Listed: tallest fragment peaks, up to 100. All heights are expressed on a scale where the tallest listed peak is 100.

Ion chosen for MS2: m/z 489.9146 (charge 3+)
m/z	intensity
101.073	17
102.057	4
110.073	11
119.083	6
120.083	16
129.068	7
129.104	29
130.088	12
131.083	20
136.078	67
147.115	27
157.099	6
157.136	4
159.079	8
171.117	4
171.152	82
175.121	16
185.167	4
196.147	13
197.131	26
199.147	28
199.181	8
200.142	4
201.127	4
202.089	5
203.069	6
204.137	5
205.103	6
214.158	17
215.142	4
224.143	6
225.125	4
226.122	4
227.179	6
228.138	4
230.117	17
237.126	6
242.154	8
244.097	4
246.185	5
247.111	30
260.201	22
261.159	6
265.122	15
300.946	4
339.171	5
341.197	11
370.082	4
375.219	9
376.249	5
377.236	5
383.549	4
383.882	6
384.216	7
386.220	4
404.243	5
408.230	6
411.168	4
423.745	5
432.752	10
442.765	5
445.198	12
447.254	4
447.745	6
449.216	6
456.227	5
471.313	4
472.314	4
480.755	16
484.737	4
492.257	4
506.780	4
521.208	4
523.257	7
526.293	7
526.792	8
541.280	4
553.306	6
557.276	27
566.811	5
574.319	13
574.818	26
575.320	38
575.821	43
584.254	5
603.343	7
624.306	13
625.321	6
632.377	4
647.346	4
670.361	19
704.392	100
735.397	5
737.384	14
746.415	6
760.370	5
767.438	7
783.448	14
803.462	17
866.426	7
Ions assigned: 101.073 is imm(Q), 102.057 is a1, 110.073 is imm(H), 129.104 is y1-18, 130.088 is y1-17, 136.078 is imm(Y), 147.115 is y1, 265.122 is a2, 341.197 is y3, 447.254 is y8-18^2, 447.745 is y8-17^2, 456.227 is y4, 506.780 is y9^2, 557.276 is y5, 670.361 is y6, 783.448 is y7
Assignment: EYYTQIITDGHK (0.99)
Mods: none
Precursor mass error: +12.1 ppm
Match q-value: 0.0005
Residues the ladder does not order: E1-Y3, T4-Q5, G10-H11

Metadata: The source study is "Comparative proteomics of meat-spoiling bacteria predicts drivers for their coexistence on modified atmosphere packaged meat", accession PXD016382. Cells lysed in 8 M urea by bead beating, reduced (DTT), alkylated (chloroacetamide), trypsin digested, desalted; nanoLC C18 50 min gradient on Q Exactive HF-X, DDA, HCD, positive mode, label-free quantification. Experimental condition: material: bacterial cells; medium: meat simulation medium; time: exponential growth phase. The protease here was trypsin. Mass spectrometer Q Exactive HF-X, fragmentation HCD.